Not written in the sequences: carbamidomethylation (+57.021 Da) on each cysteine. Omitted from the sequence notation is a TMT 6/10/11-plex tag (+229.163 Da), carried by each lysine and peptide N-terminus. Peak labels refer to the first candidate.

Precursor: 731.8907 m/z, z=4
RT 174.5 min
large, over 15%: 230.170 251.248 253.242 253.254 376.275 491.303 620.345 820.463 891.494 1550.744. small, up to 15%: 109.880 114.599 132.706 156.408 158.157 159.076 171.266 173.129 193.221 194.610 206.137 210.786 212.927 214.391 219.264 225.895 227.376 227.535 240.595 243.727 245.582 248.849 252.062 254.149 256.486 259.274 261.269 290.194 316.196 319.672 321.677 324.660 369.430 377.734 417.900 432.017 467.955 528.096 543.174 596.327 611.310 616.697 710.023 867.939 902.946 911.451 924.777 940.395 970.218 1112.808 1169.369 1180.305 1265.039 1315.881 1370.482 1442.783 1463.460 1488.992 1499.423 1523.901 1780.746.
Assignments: 230.170 = intact tag, 376.275 = y1, 491.303 = y2, 611.310 = b6(2+), 620.345 = y3, 820.463 = y5, 867.939 = b11(2+), 891.494 = y6, 902.946 = b12-NH3(2+), 911.451 = b12(2+), 1550.744 = b9
Candidate peptides:
1. TKECEN(+0.98)DVDIASIVASIEDK (confidence 85%)
PTMs: deamidation on N6; Chemical formula: C116[13C]12H213N26[15N]3O45S; Theoretical neutral mass: 2923.5305 Da; Precursor error: +1.1 ppm; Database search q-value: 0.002; From protein: Vitellogenin domain-containing protein (MGAL_10B076141, A0A8B6HLJ4); Neutral mass: 2923.534 Da

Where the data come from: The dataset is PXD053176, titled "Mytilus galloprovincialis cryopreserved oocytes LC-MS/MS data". Species sampled: Mytilus galloprovincialis. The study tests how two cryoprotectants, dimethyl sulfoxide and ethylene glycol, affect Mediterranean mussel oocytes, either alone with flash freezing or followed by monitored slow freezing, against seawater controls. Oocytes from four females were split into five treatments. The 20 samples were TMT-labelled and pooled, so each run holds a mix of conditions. Experimental condition: material: oocytes; multiplexed conditions: seawater control, DMSO 1.5 M, ethylene glycol 1.5 M, each cryoprotectant with flash freezing or monitored slow freezing; fraction: 4. Digestion of the proteins employed trypsin. Spectra from LTQ Orbitrap Elite.